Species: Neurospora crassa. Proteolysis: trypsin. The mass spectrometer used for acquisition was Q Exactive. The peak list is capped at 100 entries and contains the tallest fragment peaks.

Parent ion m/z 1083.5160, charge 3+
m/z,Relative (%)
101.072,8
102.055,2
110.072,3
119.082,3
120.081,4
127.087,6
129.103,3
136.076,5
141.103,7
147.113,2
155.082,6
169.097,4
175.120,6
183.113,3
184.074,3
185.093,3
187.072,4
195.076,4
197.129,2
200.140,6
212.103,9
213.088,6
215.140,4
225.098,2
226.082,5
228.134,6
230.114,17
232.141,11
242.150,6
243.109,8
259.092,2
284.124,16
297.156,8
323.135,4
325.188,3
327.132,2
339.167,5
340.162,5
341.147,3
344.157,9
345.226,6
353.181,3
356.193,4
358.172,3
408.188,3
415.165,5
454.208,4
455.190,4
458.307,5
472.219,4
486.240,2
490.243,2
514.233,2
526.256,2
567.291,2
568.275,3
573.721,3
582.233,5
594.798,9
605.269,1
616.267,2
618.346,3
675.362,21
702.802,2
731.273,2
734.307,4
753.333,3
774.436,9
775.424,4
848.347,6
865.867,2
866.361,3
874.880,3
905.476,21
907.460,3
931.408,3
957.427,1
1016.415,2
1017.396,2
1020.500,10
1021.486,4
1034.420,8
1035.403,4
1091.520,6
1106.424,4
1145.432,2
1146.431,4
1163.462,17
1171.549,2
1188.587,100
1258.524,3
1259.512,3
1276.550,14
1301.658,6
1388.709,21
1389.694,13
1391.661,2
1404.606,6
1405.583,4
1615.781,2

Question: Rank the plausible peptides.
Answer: GPPTHDENGEEIQTQNISIPADMVGC(cam)IIGR
Assignment confidence: confident, 99%
Next best: nothing close

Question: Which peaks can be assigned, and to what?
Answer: 101.072 (imm Q), 102.055 (imm E), 110.072 (imm H), 127.087 (a2), 141.103 (internal-PA-CO), 155.082 (b2), 169.097 (internal-PA), 175.120 (y1), 187.072 (internal-GE), 200.140 (internal-NI-CO), 212.103 (internal-QT-H2O), 228.134 (internal-NI), 230.114 (internal-QT), 232.141 (y2), 242.150 (internal-IQ), 243.109 (internal-QN), 259.092 (internal-EE), 284.124 (internal-PAD), 325.188 (a4), 340.162 (internal-QTQ-H2O), 344.157 (internal-TQN), 345.226 (y3), 353.181 (b4), 356.193 (internal-QNI), 358.172 (internal-QTQ), 415.165 (internal-PADM), 458.307 (y4), 472.219 (internal-QTQN), 490.243 (b5), 514.233 (internal-PADMV), 573.721 (b11-NH3++), 582.233 (b11++), 594.798 (y11++), 605.269 (b6), 618.346 (y5), 675.362 (y6), 702.802 (b13++), 734.307 (b7), 753.333 (b14++), 774.436 (y7), 848.347 (b8), 865.867 (b16-NH3++), 866.361 (b16-NH3++ M+1), 905.476 (y8), 1016.415 (b10-H2O), 1017.396 (b10-NH3), 1020.500 (y9), 1034.420 (b10), 1091.520 (y10), 1146.431 (b11-NH3), 1163.462 (b11), 1171.549 (y11-NH3), 1188.587 (y11), 1258.524 (b12-H2O), 1259.512 (b12-NH3), 1276.550 (b12), 1301.658 (y12), 1388.709 (y13), 1404.606 (b13)

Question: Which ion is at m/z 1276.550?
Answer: m/z 1276.550: b12, the first 12 residues (GPPTHDENGEEI), charge 1+.

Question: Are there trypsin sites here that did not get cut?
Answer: No, none.